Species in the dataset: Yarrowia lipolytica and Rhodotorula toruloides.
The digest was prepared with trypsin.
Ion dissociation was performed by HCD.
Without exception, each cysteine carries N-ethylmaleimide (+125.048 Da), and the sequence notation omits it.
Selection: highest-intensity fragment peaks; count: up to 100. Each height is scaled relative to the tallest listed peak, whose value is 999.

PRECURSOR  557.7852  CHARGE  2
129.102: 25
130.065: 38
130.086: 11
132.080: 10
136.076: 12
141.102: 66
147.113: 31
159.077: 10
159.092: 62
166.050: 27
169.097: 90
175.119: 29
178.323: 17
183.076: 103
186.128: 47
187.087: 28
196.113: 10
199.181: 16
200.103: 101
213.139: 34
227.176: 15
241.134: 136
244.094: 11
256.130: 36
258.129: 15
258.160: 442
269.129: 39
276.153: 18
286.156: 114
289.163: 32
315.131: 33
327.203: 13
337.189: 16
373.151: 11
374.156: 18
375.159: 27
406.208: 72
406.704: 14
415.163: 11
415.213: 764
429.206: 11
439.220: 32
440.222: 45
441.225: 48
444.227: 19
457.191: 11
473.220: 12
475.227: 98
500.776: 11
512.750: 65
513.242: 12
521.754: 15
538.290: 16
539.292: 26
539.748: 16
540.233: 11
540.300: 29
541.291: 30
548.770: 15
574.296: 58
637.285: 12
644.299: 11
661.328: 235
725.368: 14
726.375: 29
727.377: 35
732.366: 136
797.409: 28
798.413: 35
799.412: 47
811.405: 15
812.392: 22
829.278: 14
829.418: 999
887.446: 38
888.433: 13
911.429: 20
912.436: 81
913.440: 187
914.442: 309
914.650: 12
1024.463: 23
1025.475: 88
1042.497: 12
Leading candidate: WVPASVGENR
Match confidence: very strong
Theoretical neutral mass: 1113.5567 Da
Mass error: -0.8 ppm
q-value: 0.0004
Order not shown by the fragments: W1-V2, G7-E8
Explained peaks:
y8: 829.418
y8++: 415.213
a2: 258.160
y6: 661.328
y7: 732.366
b2: 286.156
y4: 475.227
int PA: 169.097
y8-H2O++: 406.208
int PA-CO: 141.102
immonium W: 159.092
y5: 574.296
int PAS: 256.130
y2: 289.163
y1: 175.119
y8-NH3: 812.392
y8-H2O: 811.405
int EN: 244.094
y6-NH3: 644.299
int AS: 159.077